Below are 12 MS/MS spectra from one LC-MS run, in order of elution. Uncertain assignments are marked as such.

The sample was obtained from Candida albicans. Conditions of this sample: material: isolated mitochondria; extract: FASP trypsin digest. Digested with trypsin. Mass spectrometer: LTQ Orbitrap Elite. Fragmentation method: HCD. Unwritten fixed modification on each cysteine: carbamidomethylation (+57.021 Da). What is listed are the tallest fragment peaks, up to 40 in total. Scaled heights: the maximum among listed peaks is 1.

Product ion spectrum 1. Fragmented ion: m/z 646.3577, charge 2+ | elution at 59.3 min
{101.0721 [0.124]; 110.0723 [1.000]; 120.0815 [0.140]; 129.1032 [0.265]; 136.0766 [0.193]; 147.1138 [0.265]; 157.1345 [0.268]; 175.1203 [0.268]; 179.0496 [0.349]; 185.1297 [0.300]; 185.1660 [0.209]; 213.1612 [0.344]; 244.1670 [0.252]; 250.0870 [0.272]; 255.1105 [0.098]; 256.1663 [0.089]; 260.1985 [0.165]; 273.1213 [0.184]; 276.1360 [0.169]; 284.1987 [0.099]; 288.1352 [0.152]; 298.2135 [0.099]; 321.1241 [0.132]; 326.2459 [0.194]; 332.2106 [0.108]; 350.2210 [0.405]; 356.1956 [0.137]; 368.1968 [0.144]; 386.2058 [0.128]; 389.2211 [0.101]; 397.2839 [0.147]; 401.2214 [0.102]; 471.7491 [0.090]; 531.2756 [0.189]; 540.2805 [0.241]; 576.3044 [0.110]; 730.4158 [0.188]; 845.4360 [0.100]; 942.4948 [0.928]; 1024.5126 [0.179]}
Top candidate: IVHPDILEAER 0.99
Chemical formula: C57H94N16O18 | Precursor error: +5.9 ppm | Organism: Candida albicans
What each peak is: 110.07 H immonium, 175.12 y1, 185.17 a2, 213.16 b2, 332.21 b3-18, 350.22 b3, 471.75 y8(2+), 531.28 y9-18(2+), 540.28 y9(2+), 730.42 y6, 845.44 y7, 942.49 y8

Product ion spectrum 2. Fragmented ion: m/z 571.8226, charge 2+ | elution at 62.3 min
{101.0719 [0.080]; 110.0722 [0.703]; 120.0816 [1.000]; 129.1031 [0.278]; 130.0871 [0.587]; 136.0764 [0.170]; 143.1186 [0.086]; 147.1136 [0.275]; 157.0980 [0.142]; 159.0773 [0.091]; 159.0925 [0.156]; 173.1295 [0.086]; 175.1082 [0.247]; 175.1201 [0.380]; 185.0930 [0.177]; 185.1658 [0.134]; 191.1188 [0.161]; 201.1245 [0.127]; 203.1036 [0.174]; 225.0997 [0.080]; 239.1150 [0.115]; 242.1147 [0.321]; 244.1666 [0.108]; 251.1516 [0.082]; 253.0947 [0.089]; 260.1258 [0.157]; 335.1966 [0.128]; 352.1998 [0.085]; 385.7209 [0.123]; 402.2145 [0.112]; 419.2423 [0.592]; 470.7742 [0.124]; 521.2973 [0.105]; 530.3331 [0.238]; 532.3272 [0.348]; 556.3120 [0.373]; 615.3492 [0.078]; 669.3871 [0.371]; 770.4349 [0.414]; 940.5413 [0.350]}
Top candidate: TTGLTHLPFR 0.99
Chemical formula: C52H83N15O14 | Precursor error: +5.5 ppm | Organism: Candida albicans
What each peak is: 110.07 H immonium, 120.08 F immonium, 159.08 TG internal, 175.11 a2, 175.12 y1, 185.09 b2-18, 203.10 b2, 239.12 TH internal, 242.11 b3-18, 251.15 HL internal, 260.13 b3, 335.20 y5(2+), 352.20 LTH internal, 385.72 y6(2+), 402.21 y3-17, 419.24 y3, 470.77 y8(2+), 521.30 y9(2+), 532.33 y4, 669.39 y5, 770.43 y6, 940.54 y8

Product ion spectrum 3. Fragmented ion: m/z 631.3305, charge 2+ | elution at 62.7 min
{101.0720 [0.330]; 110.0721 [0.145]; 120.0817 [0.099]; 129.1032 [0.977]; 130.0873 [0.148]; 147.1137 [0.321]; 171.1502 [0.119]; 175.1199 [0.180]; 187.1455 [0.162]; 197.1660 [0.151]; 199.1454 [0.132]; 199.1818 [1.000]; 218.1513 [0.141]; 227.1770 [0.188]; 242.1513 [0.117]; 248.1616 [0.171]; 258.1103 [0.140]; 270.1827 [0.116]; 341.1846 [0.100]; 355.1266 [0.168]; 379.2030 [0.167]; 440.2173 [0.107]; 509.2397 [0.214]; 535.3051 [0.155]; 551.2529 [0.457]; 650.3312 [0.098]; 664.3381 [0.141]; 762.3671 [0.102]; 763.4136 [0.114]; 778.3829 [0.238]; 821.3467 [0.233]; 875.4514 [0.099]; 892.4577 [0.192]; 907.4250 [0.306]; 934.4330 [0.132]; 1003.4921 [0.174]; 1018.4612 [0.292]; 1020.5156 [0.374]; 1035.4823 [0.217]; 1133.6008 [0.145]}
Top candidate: LIQENIGDMTK 0.99
Chemical formula: C53H92N14O19S | Precursor error: +6.4 ppm
What each peak is: 101.07 Q immonium, 129.10 y1-18, 130.09 y1-17, 147.11 y1, 199.18 a2, 227.18 b2, 242.15 IQ internal, 248.16 y2, 258.11 QE internal, 379.20 y3, 509.24 y9-18(2+), 551.25 y5, 664.34 y6, 778.38 y7, 907.43 y8, 1018.46 y9-17, 1035.48 y9

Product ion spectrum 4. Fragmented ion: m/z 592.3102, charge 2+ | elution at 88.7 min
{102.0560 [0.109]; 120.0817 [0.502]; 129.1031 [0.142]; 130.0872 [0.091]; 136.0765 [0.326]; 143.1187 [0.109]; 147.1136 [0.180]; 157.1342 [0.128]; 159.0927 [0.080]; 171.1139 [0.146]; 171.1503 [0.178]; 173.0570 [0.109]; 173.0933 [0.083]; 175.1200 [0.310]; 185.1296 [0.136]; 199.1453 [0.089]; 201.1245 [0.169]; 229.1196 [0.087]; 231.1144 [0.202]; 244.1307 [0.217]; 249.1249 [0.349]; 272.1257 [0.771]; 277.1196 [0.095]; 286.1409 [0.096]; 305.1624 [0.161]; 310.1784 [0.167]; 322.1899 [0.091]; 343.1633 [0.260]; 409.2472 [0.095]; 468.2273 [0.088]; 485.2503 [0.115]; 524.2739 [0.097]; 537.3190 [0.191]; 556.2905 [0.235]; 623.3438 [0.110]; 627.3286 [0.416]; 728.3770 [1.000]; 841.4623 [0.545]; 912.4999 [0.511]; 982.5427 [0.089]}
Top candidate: GDVALTAAYFR 0.99
Chemical formula: C54H82N14O16 | Precursor error: +2.1 ppm | Organism: Candida albicans
What each peak is: 120.08 F immonium, 136.08 Y immonium, 143.12 VA-28 internal, 157.13 AL-28 internal, 171.11 VA internal, 173.06 b2, 173.09 TA internal, 175.12 y1, 185.13 AL internal, 244.13 a3, 272.13 b3, 286.14 DVA internal, 305.16 y2-17, 322.19 y2, 343.16 b4, 468.23 y3-17, 485.25 y3, 556.29 y4, 627.33 y5, 728.38 y6, 841.46 y7, 912.50 y8

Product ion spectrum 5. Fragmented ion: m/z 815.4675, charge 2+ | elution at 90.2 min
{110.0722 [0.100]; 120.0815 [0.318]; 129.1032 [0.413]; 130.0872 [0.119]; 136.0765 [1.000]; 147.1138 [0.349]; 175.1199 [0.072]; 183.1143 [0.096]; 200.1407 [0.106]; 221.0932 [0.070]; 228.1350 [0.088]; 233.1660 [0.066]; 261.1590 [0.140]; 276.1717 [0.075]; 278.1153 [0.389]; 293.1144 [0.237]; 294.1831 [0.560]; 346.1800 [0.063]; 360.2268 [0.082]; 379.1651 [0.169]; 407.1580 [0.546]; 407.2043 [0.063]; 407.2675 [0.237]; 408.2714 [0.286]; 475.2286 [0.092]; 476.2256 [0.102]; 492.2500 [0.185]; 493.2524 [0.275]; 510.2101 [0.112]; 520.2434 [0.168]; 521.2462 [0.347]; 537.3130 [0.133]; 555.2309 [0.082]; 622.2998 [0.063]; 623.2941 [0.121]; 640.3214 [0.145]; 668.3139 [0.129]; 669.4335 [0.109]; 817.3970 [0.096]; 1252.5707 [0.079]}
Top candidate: FTDEGALKVPLVVGGK 0.90
Chemical formula: C75H124N18O22 | Precursor error: +4.1 ppm | Organism: Candida albicans
What each peak is: 120.08 F immonium, 129.10 y1-18, 130.09 y1-17, 147.11 y1, 261.16 y3, 360.23 y4, 669.43 y7

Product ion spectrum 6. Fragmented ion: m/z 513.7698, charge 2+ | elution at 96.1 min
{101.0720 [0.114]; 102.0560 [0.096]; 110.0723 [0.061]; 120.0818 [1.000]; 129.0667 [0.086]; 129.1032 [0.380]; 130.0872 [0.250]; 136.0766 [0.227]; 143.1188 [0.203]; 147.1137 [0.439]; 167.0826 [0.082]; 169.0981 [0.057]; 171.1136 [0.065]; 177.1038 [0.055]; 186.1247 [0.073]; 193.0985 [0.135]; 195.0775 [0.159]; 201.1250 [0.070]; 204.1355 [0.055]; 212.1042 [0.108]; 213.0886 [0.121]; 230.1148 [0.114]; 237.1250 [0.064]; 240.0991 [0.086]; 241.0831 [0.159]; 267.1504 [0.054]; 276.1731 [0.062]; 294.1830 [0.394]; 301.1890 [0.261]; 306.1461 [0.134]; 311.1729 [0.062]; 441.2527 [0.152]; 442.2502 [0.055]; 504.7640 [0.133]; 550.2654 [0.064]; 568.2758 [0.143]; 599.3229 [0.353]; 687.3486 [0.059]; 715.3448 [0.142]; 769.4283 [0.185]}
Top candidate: QEGLSAFFK 0.99
Chemical formula: C48H71N11O14 | Precursor error: +6.7 ppm | Organism: Candida albicans
What each peak is: 101.07 a1, 102.06 E immonium, 120.08 F immonium, 129.10 y1-18, 130.09 y1-17, 143.12 GL-28 internal, 147.11 y1, 171.11 GL internal, 201.13 LS internal, 230.11 a2, 240.10 b2-18, 241.08 b2-17, 276.17 y2-18, 294.18 y2, 306.15 SAF internal, 441.25 y3, 504.76 parent-18(2+), 568.28 b6-18, 599.32 y5, 715.34 b7-18, 769.43 y7

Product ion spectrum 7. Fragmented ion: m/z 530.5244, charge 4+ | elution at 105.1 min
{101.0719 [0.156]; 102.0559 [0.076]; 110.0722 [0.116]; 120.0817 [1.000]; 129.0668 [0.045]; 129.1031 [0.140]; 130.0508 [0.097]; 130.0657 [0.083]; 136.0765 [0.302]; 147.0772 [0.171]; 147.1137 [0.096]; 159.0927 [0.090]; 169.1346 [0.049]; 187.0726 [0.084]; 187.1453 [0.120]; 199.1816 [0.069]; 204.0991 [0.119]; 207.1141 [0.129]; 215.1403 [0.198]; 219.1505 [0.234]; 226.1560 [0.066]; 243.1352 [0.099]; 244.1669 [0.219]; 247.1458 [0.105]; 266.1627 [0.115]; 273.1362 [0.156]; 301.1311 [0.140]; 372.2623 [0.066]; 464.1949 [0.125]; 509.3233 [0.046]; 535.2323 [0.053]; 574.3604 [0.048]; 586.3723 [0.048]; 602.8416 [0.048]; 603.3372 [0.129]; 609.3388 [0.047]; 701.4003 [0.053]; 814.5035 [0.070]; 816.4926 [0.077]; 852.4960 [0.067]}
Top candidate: NWYAQSFQELTELHKPK 0.99
Chemical formula: C98H143N25O28 | Precursor error: +7.1 ppm | Organism: Candida albicans
What each peak is: 101.07 Q immonium, 102.06 E immonium, 110.07 H immonium, 120.08 F immonium, 129.10 y1-18, 136.08 Y immonium, 147.11 y1, 159.09 W immonium, 187.15 LT-28 internal, 215.14 LT internal, 226.16 y2-18, 243.14 EL internal, 244.17 y2, 266.16 HK internal, 273.14 a2, 301.13 b2, 372.26 y3, 464.19 b3, 509.32 y4, 535.23 b4, 602.84 y10-18(2+), 603.34 y10-17(2+), 852.50 y7

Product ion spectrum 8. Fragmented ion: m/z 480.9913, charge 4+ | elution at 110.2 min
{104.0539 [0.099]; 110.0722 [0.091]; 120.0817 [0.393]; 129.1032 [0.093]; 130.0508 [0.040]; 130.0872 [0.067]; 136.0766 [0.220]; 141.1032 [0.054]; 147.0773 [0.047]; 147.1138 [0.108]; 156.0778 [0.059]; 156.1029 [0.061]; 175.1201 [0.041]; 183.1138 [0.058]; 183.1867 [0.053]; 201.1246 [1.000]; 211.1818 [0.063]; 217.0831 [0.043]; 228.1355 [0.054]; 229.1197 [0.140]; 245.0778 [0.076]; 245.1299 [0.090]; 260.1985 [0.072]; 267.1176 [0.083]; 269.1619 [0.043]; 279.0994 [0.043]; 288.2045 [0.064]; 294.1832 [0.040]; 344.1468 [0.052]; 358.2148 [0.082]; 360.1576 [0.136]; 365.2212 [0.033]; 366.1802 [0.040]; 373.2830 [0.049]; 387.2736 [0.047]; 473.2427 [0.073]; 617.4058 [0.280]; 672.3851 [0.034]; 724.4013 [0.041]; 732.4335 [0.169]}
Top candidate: MYDEVVFDHLHAVAFK 0.90
Chemical formula: C90H129N21O24S | Precursor error: +6.3 ppm | Organism: Candida albicans
What each peak is: 104.05 M immonium, 110.07 H immonium, 120.08 F immonium, 129.10 y1-18, 130.09 y1-17, 136.08 Y immonium, 147.11 y1, 183.11 y3(2+), 267.12 a2, 294.18 y2, 344.15 DEV internal, 365.22 y3, 366.18 DHL internal, 672.39 y6

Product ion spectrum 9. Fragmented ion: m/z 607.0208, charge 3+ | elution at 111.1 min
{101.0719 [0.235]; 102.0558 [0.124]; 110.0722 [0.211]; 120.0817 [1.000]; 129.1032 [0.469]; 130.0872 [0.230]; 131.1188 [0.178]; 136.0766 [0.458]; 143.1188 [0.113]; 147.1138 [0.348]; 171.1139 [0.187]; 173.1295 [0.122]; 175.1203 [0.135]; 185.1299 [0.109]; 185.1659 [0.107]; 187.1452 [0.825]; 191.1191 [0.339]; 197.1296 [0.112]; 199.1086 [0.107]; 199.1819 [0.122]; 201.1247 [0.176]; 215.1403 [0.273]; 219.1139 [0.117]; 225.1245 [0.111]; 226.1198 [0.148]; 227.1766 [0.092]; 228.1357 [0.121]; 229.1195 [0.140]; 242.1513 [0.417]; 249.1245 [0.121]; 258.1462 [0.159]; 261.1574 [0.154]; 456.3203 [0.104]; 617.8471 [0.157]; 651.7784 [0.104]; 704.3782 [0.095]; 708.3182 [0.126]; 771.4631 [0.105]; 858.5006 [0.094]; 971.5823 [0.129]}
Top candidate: TLLGSIPHEEAVALLQK 0.60
What each peak is: 101.07 Q immonium, 102.06 E immonium, 110.07 H immonium, 129.10 y1-18, 130.09 y1-17, 147.11 y1, 187.15 a2, 197.13 b2-18, 215.14 b2, 242.15 AVA internal, 258.15 y2-17, 617.85 y11(2+)

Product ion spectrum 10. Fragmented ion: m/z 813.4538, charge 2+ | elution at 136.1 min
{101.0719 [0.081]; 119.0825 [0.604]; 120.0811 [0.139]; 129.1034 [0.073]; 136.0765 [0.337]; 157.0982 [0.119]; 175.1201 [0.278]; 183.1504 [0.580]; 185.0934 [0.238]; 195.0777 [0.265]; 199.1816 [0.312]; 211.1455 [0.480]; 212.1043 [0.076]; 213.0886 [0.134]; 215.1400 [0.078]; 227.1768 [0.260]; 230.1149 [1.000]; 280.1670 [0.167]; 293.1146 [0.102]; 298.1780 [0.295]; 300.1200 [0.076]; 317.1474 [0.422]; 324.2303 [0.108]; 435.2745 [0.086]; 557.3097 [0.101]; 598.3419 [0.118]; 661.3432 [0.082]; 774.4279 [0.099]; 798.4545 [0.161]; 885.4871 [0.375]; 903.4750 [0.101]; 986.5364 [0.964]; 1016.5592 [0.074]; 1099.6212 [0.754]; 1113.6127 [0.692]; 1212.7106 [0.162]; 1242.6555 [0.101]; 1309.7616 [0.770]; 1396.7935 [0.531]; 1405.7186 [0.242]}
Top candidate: TQSPIITSSLYFLR 0.99
Chemical formula: C75H120N18O22 | Precursor error: +6.5 ppm | Organism: Candida albicans
What each peak is: 101.07 Q immonium, 120.08 F immonium, 136.08 Y immonium, 157.10 SP-28 internal, 175.12 y1, 183.15 PI-28 internal, 185.09 SP internal, 199.18 II-28 internal, 211.15 PI internal, 212.10 b2-18, 213.09 b2-17, 215.14 IT internal, 227.18 II internal, 230.11 b2, 280.17 SPI-18 internal, 298.18 SPI internal, 300.12 b3-17, 317.15 b3, 324.23 PII internal, 435.27 y3, 598.34 y4, 798.45 y6, 885.49 y7, 986.54 y8, 1099.62 y9, 1212.71 y10, 1309.76 y11, 1396.79 y12

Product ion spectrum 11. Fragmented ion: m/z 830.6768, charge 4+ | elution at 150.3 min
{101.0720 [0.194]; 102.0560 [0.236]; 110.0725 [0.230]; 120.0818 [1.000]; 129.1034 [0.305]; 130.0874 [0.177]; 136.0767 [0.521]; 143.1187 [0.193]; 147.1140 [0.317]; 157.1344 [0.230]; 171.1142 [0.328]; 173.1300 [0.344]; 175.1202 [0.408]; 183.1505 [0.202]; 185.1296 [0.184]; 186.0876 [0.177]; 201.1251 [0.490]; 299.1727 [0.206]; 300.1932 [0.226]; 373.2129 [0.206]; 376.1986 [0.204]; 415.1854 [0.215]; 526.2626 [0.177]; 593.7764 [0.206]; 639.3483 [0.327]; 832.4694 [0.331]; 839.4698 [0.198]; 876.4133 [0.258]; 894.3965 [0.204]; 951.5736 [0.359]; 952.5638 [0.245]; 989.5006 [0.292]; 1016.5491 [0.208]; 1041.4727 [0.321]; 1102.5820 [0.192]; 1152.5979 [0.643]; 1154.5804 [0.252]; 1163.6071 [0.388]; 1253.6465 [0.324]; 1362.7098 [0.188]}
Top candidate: GFCHLSVGQEAIAVGIENAITPTDTVITSYR 0.60
What each peak is: 101.07 Q immonium, 102.06 E immonium, 110.07 H immonium, 120.08 F immonium, 136.08 Y immonium, 175.12 y1, 299.17 NAI internal, 300.19 LSV internal, 415.19 TPTD internal, 526.26 y4, 593.78 b11(2+), 639.35 y5, 839.47 y7, 1152.60 y10, 1253.65 y11

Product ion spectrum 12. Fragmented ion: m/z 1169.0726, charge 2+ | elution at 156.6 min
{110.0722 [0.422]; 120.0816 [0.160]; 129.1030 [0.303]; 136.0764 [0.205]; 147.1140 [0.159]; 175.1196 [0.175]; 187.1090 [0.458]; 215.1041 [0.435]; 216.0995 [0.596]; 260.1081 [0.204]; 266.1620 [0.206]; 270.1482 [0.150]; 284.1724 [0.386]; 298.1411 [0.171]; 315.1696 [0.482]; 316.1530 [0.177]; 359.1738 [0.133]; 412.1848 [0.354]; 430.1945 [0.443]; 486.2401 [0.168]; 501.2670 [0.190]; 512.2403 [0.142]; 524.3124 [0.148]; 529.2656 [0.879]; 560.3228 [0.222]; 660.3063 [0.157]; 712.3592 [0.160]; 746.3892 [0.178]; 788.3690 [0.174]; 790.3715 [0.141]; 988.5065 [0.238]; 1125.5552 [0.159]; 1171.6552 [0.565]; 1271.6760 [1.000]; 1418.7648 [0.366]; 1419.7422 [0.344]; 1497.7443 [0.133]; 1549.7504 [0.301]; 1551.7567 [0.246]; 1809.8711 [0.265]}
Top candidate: DVTNVMQMFPSVEIADYIHK 0.99
Chemical formula: C104H161N25O32S2 | Precursor error: +5.4 ppm | Organism: Candida albicans
What each peak is: 110.07 H immonium, 120.08 F immonium, 129.10 y1-18, 136.08 Y immonium, 147.11 y1, 187.11 a2, 215.10 b2, 216.10 TN internal, 260.11 MQ internal, 266.16 y2-18, 284.17 y2, 298.14 b3-18, 315.17 VTN internal, 316.15 b3, 412.18 b4-18, 430.19 b4, 501.27 a5, 512.24 b5-17, 529.27 b5, 560.32 y4, 660.31 b6, 746.39 y6, 788.37 b7, 988.51 y8, 1271.68 y11